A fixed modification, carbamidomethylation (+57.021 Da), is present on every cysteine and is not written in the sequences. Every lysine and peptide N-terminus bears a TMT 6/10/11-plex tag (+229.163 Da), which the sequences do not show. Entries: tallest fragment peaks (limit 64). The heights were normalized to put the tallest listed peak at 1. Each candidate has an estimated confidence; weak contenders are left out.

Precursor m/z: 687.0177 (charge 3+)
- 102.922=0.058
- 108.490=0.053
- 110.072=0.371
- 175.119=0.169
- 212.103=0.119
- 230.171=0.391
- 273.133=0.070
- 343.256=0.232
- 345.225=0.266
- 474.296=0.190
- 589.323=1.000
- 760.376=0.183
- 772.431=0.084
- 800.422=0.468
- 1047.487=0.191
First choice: IMDPNIVGTEHYDVAR
How sure: 99%
Modifications: only the fixed ones | Chemical formula: C87[13C]4H144N23[15N]O28S | Share of listed intensity explained: 93% | Bonds covered: 8 of 15 | Taxon: Danio rerio | Precursor neutral mass: 2058.031 Da | Stretches of unproven order: P4-N5, I6-V7, G8-E10, H11-D13, V14-A15
Assigned peaks: 589.323: b3+, 800.422: b5+, 230.171: intact tag, 110.072: immonium H, 345.225: y3+, 343.256: b1+, 1047.487: y9+, 474.296: b2+, 760.376: y6+, 175.119: y1+, 212.103: int. PN

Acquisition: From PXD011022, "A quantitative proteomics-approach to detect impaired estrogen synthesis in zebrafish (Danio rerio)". The sample analysed here came from Danio rerio. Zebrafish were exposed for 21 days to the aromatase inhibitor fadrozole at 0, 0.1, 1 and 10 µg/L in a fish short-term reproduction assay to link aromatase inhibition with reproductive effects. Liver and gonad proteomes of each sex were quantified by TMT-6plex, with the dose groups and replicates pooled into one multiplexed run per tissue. Sample details: material: liver; time: 21 days exposure. The peptides come from proteins digested with trypsin. Recorded on Q Exactive.